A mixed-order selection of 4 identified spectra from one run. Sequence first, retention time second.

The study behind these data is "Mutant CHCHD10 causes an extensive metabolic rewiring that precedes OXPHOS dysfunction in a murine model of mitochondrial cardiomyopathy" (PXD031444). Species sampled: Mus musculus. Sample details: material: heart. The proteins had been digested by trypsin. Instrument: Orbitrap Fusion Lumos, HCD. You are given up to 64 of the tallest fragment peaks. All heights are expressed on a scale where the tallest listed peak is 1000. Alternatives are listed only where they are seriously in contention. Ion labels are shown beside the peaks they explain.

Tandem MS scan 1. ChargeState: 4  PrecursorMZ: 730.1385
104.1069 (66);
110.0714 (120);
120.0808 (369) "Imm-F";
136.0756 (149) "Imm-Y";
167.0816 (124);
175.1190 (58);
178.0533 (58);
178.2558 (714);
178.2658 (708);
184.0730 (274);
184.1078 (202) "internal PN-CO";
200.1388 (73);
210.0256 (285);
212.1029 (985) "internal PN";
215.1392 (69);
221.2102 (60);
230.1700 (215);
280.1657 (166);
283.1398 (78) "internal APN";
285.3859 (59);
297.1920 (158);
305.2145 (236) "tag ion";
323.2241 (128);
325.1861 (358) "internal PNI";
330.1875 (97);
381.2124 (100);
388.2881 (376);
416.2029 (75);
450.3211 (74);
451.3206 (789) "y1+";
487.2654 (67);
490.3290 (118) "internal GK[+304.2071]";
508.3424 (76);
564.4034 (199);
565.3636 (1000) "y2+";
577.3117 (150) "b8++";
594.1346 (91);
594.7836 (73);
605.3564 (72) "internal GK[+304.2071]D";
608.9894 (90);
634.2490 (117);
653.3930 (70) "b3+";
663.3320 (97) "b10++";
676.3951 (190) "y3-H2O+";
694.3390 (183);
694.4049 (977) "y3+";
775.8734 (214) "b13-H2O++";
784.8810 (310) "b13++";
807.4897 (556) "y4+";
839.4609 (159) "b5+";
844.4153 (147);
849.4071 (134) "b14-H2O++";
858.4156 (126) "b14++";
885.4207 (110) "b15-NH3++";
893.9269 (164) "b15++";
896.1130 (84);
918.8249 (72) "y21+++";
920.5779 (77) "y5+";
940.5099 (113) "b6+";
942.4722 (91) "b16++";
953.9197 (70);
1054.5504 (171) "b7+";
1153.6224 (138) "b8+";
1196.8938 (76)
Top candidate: YGK[+304.2071]DATNVGDEGGFAPNILENK[+304.2071]
Confidence in the match: firm
Also possible: none close
Recorded at 63.9 min

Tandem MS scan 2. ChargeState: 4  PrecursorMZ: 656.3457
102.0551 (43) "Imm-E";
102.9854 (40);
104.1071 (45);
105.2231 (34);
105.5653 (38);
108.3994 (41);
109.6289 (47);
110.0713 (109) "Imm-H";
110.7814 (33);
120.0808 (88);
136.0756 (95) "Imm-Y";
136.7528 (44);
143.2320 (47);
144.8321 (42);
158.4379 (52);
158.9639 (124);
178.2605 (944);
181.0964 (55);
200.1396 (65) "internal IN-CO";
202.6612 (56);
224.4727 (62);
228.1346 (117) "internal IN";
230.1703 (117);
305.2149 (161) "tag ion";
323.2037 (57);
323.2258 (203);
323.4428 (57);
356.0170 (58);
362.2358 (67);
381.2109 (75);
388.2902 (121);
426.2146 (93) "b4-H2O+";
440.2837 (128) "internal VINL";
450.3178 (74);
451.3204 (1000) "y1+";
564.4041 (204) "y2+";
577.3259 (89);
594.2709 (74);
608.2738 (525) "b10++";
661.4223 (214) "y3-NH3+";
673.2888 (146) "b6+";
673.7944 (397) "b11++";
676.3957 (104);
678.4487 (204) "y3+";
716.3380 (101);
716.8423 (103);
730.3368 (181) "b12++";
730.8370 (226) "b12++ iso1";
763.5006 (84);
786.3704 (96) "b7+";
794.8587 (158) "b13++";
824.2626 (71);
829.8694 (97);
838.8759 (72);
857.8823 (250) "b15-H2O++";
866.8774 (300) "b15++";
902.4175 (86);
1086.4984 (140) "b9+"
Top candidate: TREGNDLYHEMIESGVINLK[+304.2071]
Confidence in the match: firm
Also possible: none close
Recorded at 79.0 min

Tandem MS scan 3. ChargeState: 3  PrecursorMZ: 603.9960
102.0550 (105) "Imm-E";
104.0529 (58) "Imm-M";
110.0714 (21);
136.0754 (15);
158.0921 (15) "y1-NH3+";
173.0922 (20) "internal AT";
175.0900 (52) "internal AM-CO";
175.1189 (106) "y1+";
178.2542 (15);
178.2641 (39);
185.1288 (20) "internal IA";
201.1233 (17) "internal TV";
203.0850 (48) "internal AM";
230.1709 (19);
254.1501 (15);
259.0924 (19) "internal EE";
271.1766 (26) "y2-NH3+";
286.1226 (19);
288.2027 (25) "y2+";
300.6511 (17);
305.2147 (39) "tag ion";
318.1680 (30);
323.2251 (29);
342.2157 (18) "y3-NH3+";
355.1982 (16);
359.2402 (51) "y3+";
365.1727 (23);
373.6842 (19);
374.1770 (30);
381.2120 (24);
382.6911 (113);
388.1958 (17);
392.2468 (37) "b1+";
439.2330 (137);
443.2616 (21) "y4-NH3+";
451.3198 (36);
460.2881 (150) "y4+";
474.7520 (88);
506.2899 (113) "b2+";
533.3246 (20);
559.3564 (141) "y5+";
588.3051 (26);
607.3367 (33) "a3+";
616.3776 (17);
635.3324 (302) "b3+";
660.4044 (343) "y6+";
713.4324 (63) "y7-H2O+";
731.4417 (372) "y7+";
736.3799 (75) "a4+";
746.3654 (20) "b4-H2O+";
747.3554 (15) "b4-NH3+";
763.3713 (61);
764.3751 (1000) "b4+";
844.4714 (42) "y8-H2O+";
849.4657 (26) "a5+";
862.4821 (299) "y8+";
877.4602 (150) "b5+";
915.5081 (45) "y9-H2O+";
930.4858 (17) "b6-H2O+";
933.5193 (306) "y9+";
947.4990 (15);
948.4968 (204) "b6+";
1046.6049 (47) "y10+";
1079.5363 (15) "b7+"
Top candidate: [+304.2071]-SNEEIAMATVTALR
Confidence in the match: firm
Also possible: none close
Recorded at 70.4 min

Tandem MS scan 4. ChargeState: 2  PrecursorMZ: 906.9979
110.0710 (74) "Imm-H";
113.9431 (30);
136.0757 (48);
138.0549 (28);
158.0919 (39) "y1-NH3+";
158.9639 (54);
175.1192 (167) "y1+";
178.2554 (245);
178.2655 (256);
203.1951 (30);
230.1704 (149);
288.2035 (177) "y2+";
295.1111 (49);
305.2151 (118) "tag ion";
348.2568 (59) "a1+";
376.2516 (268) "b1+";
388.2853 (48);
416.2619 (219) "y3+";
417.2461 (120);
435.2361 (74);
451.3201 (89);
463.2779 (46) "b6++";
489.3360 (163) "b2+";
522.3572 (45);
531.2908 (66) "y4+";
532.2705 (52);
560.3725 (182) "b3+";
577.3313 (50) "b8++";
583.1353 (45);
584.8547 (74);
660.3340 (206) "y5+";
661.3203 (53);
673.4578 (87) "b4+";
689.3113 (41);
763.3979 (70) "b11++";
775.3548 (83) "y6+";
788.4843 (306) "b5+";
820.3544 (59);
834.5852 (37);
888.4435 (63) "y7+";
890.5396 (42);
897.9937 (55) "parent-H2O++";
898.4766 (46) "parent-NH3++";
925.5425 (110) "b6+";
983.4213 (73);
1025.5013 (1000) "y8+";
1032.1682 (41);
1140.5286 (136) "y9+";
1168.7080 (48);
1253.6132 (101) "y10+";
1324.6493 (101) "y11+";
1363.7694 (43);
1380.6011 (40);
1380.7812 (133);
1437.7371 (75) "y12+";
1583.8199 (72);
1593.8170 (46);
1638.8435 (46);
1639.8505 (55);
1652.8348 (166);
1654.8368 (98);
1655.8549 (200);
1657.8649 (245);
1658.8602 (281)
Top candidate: [+304.2071]-ALAIDHLN[+0.9840]EDQLR
Confidence in the match: good
Also possible: none close
Recorded at 55.3 min